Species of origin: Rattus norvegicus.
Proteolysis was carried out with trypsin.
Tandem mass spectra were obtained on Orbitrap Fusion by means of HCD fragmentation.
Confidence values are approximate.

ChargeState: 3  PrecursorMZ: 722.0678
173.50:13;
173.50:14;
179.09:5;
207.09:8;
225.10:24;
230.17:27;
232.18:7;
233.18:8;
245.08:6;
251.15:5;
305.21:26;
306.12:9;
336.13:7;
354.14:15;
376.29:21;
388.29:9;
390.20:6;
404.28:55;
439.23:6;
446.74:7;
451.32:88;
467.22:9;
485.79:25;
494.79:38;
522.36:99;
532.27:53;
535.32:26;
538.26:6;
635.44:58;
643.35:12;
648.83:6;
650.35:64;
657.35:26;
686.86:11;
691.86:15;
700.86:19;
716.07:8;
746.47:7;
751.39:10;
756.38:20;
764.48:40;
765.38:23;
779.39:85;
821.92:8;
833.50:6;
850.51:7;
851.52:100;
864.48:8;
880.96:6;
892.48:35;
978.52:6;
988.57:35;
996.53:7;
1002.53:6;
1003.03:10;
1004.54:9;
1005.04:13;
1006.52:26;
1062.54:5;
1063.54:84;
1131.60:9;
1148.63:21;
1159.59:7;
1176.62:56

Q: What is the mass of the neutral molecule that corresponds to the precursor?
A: 2163.182 Da, calculated as (m/z − 1.00728) × 3.

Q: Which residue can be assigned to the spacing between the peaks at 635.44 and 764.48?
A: The two peaks differ by 129.04; this matches glutamate (E), residue mass 129.04.

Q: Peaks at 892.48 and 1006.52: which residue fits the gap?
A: The spacing of 114.04 matches asparagine (N), whose residue mass is 114.04.

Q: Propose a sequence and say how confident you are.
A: (tmtpro)-VMDELNGLHSELAK(tmtpro) (very strong, 99%)

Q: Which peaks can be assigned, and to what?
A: y5 at 851.52 | y2 at 522.36 | y1 at 451.32 | b4 at 779.39 | b7 at 1063.54 | b3 at 650.35 | y3 at 635.44 | b8 at 1176.62 | b1 at 404.28 | y4 at 764.48 | y6^2+ at 494.79 | b5 at 892.48 | y6 at 988.57 | b2 at 535.32 | whole tag at 305.21 | b9^2+ at 657.35 | b6 at 1006.52 | y6-H2O^2+ at 485.79 | int. HS at 225.10 | b11^2+ at 765.38 | a8 at 1148.63 | a1 at 376.29 | b11-H2O^2+ at 756.38 | b10^2+ at 700.86 | b10-H2O^2+ at 691.86 | int. HSE at 354.14 | a4 at 751.39 | int. LHSE at 467.22 | b12^2+ at 821.92 | int. HS-H2O at 207.09 | a5 at 864.48 | parent-H2O^3+ at 716.07 | b8-NH3 at 1159.59 | y4-H2O at 746.47 | int. HSE-H2O at 336.13 | int. DE at 245.08 | b9-NH3^2+ at 648.83 | a6 at 978.52 | y5-H2O at 833.50 | y13^2+ at 880.96 | int. LH at 251.15